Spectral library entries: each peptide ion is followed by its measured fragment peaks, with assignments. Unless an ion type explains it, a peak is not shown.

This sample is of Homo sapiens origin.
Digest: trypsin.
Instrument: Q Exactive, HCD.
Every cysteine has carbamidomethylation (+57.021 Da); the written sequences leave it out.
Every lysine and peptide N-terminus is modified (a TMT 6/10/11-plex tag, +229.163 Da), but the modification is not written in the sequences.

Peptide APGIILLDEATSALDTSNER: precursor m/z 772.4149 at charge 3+
158.092 2 y1-NH3
173.092 1 int. AT
175.119 13 y1
199.181 6 int. II-CO
217.082 3 int. DT
227.175 7 int. II
229.118 8 int. LD
230.170 10 intact tag
245.077 12 int. DE
268.166 4 int. PGI
273.212 5 a1
287.134 2 y2-NH3
301.207 19 b1
304.162 2 y2
316.114 4 int. DEA
342.203 9 int. LLD
358.161 6 int. LDE
381.250 4 int. PGII
401.178 5 y3-NH3
418.205 4 y3
455.283 11 b3
494.333 3 int. PGIIL
505.237 7 y4
540.371 11 a4
568.366 71 b4
588.273 3 y5-H2O
606.284 42 y5
653.454 6 a5
681.450 100 b5
721.312 20 y6
766.535 2 a6
794.534 45 b6
834.394 25 y7
905.432 18 y8
907.620 9 b7
974.454 2 y9-H2O
992.464 16 y9
1022.642 9 b8
1075.503 2 y10-H2O
1093.512 16 y10
1151.684 5 b9
1164.545 10 y11
1293.589 5 y12
1408.618 5 y13
Assignment confidence: secure

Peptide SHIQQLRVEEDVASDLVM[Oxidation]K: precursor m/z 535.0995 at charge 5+
201.124 5 int. VE-CO
203.066 2 int. SD
227.634 6 b2++
229.118 2 int. VE
230.170 54 intact tag
256.093 4 int. ASD-H2O
274.103 5 int. ASD
289.207 6 a1
317.202 12 b1
348.205 4 b4++
376.276 23 y1
412.234 6 b5++
426.266 14 a2
436.251 5 b2-H2O
454.261 50 b2
459.313 35 y2-CH4SO
522.281 34 b11+++
522.615 36 b11+++ 13C
538.314 2 b7-NH3++
539.353 2 a3
546.828 4 b7++
555.303 5 b12+++
558.381 25 y3-CH4SO
567.346 8 b3
671.468 7 y4-CH4SO
725.401 5 b10++
774.408 10 b11-NH3++
782.917 100 b11++
786.492 4 y5-CH4SO
832.451 19 b12++
867.969 11 b13++
873.520 3 y6-CH4SO
960.491 2 b15-NH3++
969.000 11 b15++
Assignment confidence: probable